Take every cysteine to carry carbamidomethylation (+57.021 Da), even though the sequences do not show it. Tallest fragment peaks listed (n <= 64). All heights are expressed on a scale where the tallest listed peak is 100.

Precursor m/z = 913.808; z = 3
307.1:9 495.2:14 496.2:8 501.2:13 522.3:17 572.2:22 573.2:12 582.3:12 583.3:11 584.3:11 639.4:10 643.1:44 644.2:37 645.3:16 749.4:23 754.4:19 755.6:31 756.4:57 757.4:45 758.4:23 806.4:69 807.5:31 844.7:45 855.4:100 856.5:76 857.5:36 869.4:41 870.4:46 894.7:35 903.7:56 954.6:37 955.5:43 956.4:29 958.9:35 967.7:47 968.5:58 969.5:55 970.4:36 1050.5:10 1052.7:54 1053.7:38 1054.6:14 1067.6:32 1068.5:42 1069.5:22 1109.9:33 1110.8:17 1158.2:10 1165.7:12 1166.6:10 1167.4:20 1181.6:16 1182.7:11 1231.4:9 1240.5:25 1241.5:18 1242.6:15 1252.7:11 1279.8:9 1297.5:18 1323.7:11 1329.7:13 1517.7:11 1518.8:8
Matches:
1. (+43.01)-KQKVEGTEPTTAFNLFVGNLNFNK (long shot, 20%)
2. K(+43.01)QKVEGTEPTTAFNLFVGNLNFNK (long shot, 10%)
3. KQK(+43.01)VEGTEPTTAFNLFVGNLNFNK (long shot, 10%)
Precursor neutral mass: 2738.402 Da
Labelled peaks, assuming the first: 522.3 y4, 749.4 y6, 806.4 y7, 807.5 y7 isotope, 844.7 b15²⁺, 967.7 b17²⁺, 1052.7 y9, 1053.7 y9 isotope, 1109.9 b20²⁺, 1165.7 y10, 1240.5 b22²⁺, 1279.8 y11, 1297.5 b23²⁺

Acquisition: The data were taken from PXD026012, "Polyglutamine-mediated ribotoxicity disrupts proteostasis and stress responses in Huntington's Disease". Organisms in this study: Homo sapiens and Mus musculus. Proteins were cut into peptides with trypsin. Fragment masses are of low resolution, good to about 0.5 m/z.